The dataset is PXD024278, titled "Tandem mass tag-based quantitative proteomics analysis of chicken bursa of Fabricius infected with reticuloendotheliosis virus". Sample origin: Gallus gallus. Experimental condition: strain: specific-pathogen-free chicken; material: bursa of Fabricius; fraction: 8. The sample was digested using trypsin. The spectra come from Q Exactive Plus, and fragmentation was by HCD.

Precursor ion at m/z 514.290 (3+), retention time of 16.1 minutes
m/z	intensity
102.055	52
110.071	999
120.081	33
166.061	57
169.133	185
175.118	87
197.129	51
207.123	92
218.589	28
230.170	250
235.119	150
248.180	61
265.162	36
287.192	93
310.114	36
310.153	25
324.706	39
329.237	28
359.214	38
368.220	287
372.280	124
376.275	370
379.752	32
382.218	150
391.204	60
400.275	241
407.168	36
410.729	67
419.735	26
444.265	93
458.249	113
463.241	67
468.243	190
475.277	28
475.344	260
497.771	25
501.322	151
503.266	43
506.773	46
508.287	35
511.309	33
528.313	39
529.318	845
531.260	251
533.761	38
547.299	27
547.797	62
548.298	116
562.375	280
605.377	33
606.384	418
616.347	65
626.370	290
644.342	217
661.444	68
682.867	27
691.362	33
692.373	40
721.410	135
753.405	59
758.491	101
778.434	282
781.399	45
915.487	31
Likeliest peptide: [+229.1629]-GIEPHGN[+0.9840]MVK[+229.1629] (prob. 99%)
Mods: a TMT 6/10/11-plex tag on the N-terminus, deamidation on N7 and a TMT 6/10/11-plex tag on K10
Molecular formula: C62[13C]8H115N15[15N]2O19S
Share of listed intensity explained: 66%
Bond coverage: 9 of 9
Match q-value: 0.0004
Neutral mass: 1539.848 Da
Stretches of unproven order: none
Peak identities: 376.28 -> y1, 475.34 -> y2, 606.38 -> y3, 721.41 -> y4, 778.43 -> y5, 915.49 -> y6, 458.25 -> y6^2+, 506.77 -> y7^2+, 287.19 -> b1, 400.28 -> b2, 529.32 -> b3, 626.37 -> b4, 382.22 -> b5^2+, 410.73 -> b6^2+, 468.24 -> b7^2+, 533.76 -> b8^2+, 511.31 -> b3-H2O, 372.28 -> a2, 501.32 -> a3, 508.29 -> precursor-H2O^3+, 207.12 -> int(PH-CO), 235.12 -> int(PH), 310.11 -> int(HGN[+0.9840]), 407.17 -> int(PHGN[+0.9840]), 102.06 -> imm E, 110.07 -> imm H, 230.17 -> whole tag